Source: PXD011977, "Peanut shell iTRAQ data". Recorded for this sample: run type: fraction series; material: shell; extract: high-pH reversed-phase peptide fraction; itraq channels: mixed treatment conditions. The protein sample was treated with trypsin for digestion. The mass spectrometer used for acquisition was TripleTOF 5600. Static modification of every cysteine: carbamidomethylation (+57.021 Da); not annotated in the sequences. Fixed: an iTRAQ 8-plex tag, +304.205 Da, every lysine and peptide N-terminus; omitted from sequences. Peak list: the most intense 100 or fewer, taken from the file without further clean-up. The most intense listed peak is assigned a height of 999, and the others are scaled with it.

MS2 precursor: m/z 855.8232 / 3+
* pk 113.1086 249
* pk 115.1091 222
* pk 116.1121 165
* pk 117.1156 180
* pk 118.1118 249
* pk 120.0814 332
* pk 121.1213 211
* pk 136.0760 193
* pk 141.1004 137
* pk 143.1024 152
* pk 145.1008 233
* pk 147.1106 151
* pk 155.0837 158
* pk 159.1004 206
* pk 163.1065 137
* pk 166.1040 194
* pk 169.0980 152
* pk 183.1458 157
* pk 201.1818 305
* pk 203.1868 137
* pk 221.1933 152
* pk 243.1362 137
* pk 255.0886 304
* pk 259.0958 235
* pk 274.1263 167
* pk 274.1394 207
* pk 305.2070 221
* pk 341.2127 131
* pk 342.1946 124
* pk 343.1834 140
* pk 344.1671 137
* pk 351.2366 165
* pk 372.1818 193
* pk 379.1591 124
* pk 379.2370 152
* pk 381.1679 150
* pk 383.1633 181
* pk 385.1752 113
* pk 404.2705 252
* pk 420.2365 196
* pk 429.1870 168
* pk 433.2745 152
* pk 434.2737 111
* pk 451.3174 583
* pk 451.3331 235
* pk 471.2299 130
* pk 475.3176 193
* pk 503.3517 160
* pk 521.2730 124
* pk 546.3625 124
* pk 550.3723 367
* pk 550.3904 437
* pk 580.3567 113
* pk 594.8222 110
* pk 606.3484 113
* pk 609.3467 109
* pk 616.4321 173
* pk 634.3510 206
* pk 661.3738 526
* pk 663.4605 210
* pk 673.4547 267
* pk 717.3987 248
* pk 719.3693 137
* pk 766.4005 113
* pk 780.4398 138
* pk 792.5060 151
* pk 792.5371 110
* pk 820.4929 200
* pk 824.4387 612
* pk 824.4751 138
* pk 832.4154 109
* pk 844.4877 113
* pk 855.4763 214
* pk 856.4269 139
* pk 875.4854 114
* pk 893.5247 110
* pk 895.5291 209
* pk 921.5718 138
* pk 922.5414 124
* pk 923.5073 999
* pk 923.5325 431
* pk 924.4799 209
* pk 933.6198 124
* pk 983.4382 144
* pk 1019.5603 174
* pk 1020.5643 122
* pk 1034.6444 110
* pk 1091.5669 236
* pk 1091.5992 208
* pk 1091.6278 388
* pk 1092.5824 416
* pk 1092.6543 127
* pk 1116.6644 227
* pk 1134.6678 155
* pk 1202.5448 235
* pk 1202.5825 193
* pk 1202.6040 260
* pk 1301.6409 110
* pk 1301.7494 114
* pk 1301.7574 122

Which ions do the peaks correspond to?
451.3174: y1 +K | 550.3904: y2 +V | 663.4605: y3 +I | 792.5060: y4 +E | 921.5718: y5 +E | 1034.6444: y6 +L | 433.2745: b1 +Q | 546.3625: b2 +L | 661.3738: b3 +D | 824.4387: b4 +Y | 923.5073: b5 +V | 1091.5992: b7 +PA | 1301.7494: b9 +PI | 1116.6644: y7-NH3 | 136.0760: imm Y | 113.1086: tag reporter | 115.1091: tag reporter | 116.1121: tag reporter | 117.1156: tag reporter | 118.1118: tag reporter | 121.1213: tag reporter

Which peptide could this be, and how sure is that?
QLDYVPAPIMVLEEIVK (prob. 0.99)

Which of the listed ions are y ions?
y1, y2, y3, y4, y5 and y6.